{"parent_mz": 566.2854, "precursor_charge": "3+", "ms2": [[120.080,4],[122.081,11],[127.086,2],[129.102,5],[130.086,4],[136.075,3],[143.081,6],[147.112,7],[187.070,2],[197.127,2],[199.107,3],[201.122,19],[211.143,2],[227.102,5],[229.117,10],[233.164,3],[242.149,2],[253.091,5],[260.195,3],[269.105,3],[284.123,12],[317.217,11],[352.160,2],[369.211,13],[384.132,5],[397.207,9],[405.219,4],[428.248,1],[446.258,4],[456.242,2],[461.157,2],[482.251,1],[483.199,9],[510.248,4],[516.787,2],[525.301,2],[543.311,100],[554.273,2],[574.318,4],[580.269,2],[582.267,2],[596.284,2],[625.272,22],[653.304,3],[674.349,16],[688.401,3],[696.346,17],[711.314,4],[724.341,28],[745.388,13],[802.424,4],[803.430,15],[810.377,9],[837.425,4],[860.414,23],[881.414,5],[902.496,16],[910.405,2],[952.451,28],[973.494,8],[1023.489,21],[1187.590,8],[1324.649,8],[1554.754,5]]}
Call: AAVMHDVLDAMPEGIK
Confidence in the match: 0.99
Could also be: none in contention
Formula: C73H121N19O23S2
Calculated mass: 1695.8324 Da
Mass error: +1.2 ppm
Matched intensity: 78%
Stretches of unproven order: none
Fragment assignments: 543.311 (y5), 952.451 (b9), 724.341 (b7), 860.414 (y8), 625.272 (b6), 1023.489 (b10), 201.122 (int(LD-CO)), 696.346 (a7), 674.349 (y6), 745.388 (y7), 284.123 (int(PEG)), 317.217 (y3), 229.117 (int(LD)), 397.207 (int(PEGI)), 483.199 (int(VMHD)), 1324.649 (y12), 973.494 (y9), 1187.590 (y11), 147.112 (y1), 143.081 (b2), 1554.754 (y14), 227.102 (int(PE)), 129.102 (y1-H2O), 384.132 (int(MHD)), 253.091 (int(HD)), 130.086 (y1-NH3), 837.425 (b8), 510.248 (b5), 446.258 (y4), 199.107 (int(PE-CO)), 269.105 (int(MH)), 260.195 (y2), 352.160 (int(HDV)), 525.301 (y5-H2O), 242.149 (b3), 187.070 (int(DA)), 482.251 (a5), 428.248 (y4-H2O)

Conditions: Sample: Arabidopsis thaliana. Conditions of this sample: strain: Col-0; extract: anti-YFP co-immunoprecipitate. Digestion of the proteins employed trypsin. The mass spectrometer was Q Exactive. Multiply charged fragments may be listed at their singly charged m/z, since the data were charge-deconvoluted.